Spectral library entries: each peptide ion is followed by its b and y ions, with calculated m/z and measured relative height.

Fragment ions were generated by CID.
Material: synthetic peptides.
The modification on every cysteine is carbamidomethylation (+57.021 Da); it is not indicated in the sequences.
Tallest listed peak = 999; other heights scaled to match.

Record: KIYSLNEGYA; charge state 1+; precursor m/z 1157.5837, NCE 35
[405.25, 20] (b3)
[492.28, 20] (b4)
[553.23, 20] (y5)
[605.37, 160] (b5)
[666.31, 30] (y6)
[719.41, 80] (b6)
[753.34, 20] (y7)
[848.45, 350] (b7)
[905.47, 210] (b8)
[916.40, 80] (y8)
[1029.49, 30] (y9)
[1068.54, 999] (b9)

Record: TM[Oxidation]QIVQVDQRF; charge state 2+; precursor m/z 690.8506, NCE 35
[249.09, 130] (b2)
[322.19, 120] (y2)
[377.15, 220] (b3)
[446.24, 20] (y7(2+))
[450.25, 460] (y3)
[490.23, 480] (b4)
[502.78, 20] (y8(2+))
[565.27, 639] (y4)
[566.81, 90] (y9(2+))
[589.30, 440] (b5)
[608.31, 559] (b10(2+))
[640.33, 70] (y10(2+))
[664.34, 480] (y5)
[717.36, 150] (b6)
[792.40, 999] (y6)
[816.43, 500] (b7)
[891.47, 979] (y7)
[931.46, 290] (b8)
[1004.55, 250] (y8)
[1059.51, 130] (b9)
[1132.61, 400] (y9)

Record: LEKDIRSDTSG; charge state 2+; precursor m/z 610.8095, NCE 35
[243.13, 90] (b2)
[264.12, 40] (y3)
[371.23, 40] (b3)
[421.74, 10] (b7(2+))
[466.18, 20] (y5)
[479.25, 150] (b8(2+))
[486.26, 230] (b4)
[489.75, 999] (y9(2+))
[529.78, 180] (b9(2+))
[554.27, 250] (y10(2+))
[573.29, 290] (b10(2+))
[599.34, 50] (b5)
[622.28, 180] (y6)
[735.36, 500] (y7)
[755.44, 90] (b6)
[842.47, 30] (b7)
[850.39, 649] (y8)
[957.50, 170] (b8)
[978.49, 330] (y9)
[1058.55, 30] (b9)
[1107.53, 30] (y10)

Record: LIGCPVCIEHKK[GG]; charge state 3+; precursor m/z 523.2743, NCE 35
[227.18, 50] (b2)
[444.23, 10] (b4)
[514.27, 10] (y7(2+))
[562.80, 60] (y8(2+))
[642.81, 20] (y9(2+))
[654.33, 70] (b11(2+))
[655.35, 10] (y4)
[671.32, 999] (y10(2+))
[727.87, 30] (y11(2+))

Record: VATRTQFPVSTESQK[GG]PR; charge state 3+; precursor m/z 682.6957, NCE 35
[257.66, 20] (y3(2+))
[272.17, 500] (y2)
[321.69, 10] (y4(2+))
[329.19, 20] (b6(2+))
[365.20, 80] (y5(2+))
[402.72, 100] (b7(2+))
[428.26, 40] (b4)
[429.73, 30] (y6(2+))
[451.25, 290] (b8(2+))
[480.25, 190] (y7(2+))
[500.78, 290] (b9(2+))
[514.31, 609] (y3)
[523.76, 320] (y8(2+))
[529.31, 30] (b5)
[544.30, 70] (b10(2+))
[573.30, 50] (y9(2+))
[594.82, 40] (b11(2+))
[621.83, 470] (y10(2+))
[642.37, 480] (y4)
[657.37, 270] (b6)
[659.34, 320] (b12(2+))
[695.36, 110] (y11(2+))
[702.86, 80] (b13(2+))
[729.40, 969] (y5)
[759.39, 50] (y12(2+))
[766.89, 140] (b14(2+))
[804.44, 859] (b7)
[809.91, 30] (y13(2+))
[858.44, 370] (y6)
[887.96, 999] (y14(2+))
[901.49, 40] (b8)
[936.48, 20] (b16(2+))
[938.49, 150] (y15(2+))
[959.49, 260] (y7)
[974.01, 60] (y16(2+))
[1000.56, 440] (b9)
[1046.52, 460] (y8)
[1087.59, 150] (b10)
[1145.59, 50] (y9)
[1188.64, 70] (b11)
[1242.64, 50] (y10)
[1317.68, 40] (b12)

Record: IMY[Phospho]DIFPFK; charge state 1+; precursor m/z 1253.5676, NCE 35
[391.23, 749] (y3)
[488.16, 210] (b3)
[538.30, 789] (y4)
[603.19, 999] (b4)
[651.39, 689] (y5)
[716.27, 290] (b5)
[766.41, 140] (y6)
[863.34, 989] (b6)
[960.39, 110] (b7)
[1009.44, 400] (y7)
[1107.46, 200] (b8)
[1140.48, 90] (y8)